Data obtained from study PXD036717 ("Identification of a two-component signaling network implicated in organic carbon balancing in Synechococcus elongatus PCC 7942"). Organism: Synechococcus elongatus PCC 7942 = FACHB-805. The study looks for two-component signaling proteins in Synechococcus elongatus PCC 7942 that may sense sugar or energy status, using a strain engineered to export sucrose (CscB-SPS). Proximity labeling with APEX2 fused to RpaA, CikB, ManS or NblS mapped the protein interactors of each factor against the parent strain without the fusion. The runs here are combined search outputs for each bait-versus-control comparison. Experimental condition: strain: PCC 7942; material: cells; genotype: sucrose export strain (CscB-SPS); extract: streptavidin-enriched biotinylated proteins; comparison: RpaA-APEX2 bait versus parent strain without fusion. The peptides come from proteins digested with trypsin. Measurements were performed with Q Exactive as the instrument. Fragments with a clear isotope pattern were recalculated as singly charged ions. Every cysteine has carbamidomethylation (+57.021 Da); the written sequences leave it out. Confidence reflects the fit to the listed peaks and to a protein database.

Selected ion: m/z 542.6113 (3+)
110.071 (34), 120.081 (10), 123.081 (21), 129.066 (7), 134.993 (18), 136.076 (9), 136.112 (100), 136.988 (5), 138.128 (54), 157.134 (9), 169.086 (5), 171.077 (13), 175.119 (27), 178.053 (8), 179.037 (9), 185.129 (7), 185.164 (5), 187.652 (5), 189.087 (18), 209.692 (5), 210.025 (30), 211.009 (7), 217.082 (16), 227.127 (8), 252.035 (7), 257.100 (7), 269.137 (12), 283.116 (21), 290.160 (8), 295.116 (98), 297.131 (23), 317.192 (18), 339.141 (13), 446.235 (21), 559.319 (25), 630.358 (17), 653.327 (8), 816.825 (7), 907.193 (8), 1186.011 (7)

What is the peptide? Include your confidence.
TDSVHLSQQAIEAAR (99%)

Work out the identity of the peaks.
175.119 y1; 317.192 y3; 446.235 y4; 559.319 y5; 630.358 y6; 217.082 b2; 653.327 b6; 189.087 a2; 110.071 immonium H

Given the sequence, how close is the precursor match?
The error is -3.0 ppm, given a calculated m/z of 542.6129.

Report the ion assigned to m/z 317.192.
m/z 317.192 corresponds to y3, i.e. the last 3 residues (AAR), charge 1+.

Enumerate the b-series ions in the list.
b2 and b6.